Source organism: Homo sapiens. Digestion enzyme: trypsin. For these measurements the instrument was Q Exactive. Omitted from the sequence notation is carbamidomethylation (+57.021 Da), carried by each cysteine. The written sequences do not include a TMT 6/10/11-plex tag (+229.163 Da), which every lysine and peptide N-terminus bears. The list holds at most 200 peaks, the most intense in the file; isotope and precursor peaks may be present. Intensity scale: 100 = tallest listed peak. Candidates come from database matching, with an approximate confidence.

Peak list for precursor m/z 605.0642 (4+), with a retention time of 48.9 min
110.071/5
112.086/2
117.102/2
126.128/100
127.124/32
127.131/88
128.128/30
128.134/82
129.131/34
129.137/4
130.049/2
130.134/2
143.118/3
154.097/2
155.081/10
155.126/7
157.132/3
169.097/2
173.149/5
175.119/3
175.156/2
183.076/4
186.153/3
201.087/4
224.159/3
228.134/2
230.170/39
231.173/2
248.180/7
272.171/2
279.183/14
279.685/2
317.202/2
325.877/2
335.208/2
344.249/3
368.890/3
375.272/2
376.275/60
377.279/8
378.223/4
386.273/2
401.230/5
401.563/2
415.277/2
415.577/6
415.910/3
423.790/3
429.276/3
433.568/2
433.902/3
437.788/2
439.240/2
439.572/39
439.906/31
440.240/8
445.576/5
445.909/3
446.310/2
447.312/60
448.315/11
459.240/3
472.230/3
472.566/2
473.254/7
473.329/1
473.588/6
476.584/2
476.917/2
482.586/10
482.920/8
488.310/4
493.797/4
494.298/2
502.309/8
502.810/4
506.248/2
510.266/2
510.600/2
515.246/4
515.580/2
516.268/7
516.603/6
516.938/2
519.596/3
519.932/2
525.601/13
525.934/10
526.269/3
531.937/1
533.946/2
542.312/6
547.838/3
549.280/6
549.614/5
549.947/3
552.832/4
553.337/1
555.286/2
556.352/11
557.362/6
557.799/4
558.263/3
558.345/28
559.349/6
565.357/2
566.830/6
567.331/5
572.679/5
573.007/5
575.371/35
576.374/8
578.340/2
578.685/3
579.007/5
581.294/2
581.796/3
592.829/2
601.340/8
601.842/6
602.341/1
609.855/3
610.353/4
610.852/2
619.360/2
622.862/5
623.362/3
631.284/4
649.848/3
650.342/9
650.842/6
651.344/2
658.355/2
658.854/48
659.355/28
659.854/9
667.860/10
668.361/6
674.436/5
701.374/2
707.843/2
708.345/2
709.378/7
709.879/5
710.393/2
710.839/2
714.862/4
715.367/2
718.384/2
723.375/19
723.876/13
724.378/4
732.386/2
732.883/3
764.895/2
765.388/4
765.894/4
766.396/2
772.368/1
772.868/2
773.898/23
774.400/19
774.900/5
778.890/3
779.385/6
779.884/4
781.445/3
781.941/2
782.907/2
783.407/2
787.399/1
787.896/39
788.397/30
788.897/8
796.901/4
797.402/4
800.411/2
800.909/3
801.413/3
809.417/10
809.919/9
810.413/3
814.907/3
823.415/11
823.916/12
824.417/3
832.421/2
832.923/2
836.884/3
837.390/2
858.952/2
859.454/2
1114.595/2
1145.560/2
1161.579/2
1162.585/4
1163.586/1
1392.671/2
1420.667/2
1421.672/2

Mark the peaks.
y1 +K = 376.275 | y2 +A = 447.312 | y2(2+) = 224.159 | y3 +Q = 575.371 | y4 +V = 674.436 | b1 +R = 386.273 | b3(2+) +KM = 437.788 | b4(2+) +E = 502.309 | b4(3+) = 335.208 | b5(2+) +E = 566.830 | b5(3+) = 378.223 | b7(2+) +S(ph)D = 707.843 | b7(3+) = 472.230 | b8(2+) +E = 772.368 | b8(3+) = 515.246 | b9(2+) +E = 836.884 | b9(3+) = 558.263 | y3-H2O = 557.362 | y3-NH3 = 558.345 | b3-NH3(2+) = 429.276 | b4-NH3(2+) = 493.797 | b6-H3PO4(2+) = 601.340 | b7-H3PO4(2+) = 658.854 | b8-H3PO4(2+) = 723.375 | b9-H3PO4(2+) = 787.896 | b10-H3PO4(2+) = 823.415 | internal-EA-H2O = 183.076 | internal-EA = 201.087 | internal-VQ = 228.134 | imm R-NH3 = 112.086 | whole tag = 230.170 | reporter ion = 126.128 | reporter ion = 127.124 | reporter ion = 127.131 | reporter ion = 128.128 | reporter ion = 128.134 | reporter ion = 129.131 | reporter ion = 129.137 | reporter ion = 130.134 | whole tag+i = 231.173 | y1+i = 377.279 | y2+i = 448.315 | b7(3+)+i = 472.566 | b4-NH3(2+)+i = 494.298 | b4(2+)+i = 502.810 | b8(3+)+i = 515.580 | y3-NH3+i = 559.349 | b5(2+)+i = 567.331 | y3+i = 576.374 | b6-H3PO4(2+)+i = 601.842 | b6-H3PO4(2+)+2i = 602.341 | b7-H3PO4(2+)+i = 659.355 | b7-H3PO4(2+)+2i = 659.854 | b7(2+)+i = 708.345 | b8-H3PO4(2+)+i = 723.876 | b8-H3PO4(2+)+2i = 724.378 | b8(2+)+i = 772.868 | b9-H3PO4(2+)+i = 788.397 | b9-H3PO4(2+)+2i = 788.897 | b10-H3PO4(2+)+i = 823.916 | b10-H3PO4(2+)+2i = 824.417 | b9(2+)+i = 837.390

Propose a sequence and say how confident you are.
RKMEES(ph)DEEAVQAK, 99%

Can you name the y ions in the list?
y1, y2, y3 and y4.

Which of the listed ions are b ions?
b1, b3, b4, b5, b7, b8 and b9.

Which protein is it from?
Lysine-specific demethylase 2A (KDM2A, Q9Y2K7), residues 687 to 700.

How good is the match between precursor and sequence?
Error 0.0 ppm vs. calculated m/z 605.0642.